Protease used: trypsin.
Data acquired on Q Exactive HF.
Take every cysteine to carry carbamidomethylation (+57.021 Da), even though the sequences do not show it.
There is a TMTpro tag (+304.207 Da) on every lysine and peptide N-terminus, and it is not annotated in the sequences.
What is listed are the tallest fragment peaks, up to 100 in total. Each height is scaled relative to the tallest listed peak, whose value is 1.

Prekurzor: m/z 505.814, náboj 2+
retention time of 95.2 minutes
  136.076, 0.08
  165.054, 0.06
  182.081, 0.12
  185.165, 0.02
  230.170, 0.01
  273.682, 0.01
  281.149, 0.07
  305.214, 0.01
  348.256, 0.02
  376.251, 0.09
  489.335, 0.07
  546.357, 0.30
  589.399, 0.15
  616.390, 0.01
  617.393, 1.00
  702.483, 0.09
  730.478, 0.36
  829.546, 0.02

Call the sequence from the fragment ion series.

The precursor m/z of 505.814 at charge 2+ translates to a neutral mass of 1009.613 Da.

b ladder, read from the N-terminal end, beginning with a proton (1.007):
b1 376.251: +375.244 = A with the terminal +304.21
b2 489.335: +113.084 = L/I
b3 546.357: +57.022 = G
b4 617.393: +71.036 = A
b5 730.478: +113.085 = L/I
b6 829.546: +99.068 = V
From the final b ion to the whole peptide (MH+ minus water): 163.06 = Y

With a calculated mass of 1009.613 Da, ALGAIVY is the matched peptide. The mass differences alone cannot distinguish L from I.

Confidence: near certain
Fragment assignments:
617.393 b4
730.478 b5
546.357 b3
589.399 a4
182.081 y1
702.483 a5
376.251 b1
136.076 immonium Y
489.335 b2
281.149 y2
348.256 a1
829.546 b6
305.214 cleaved tag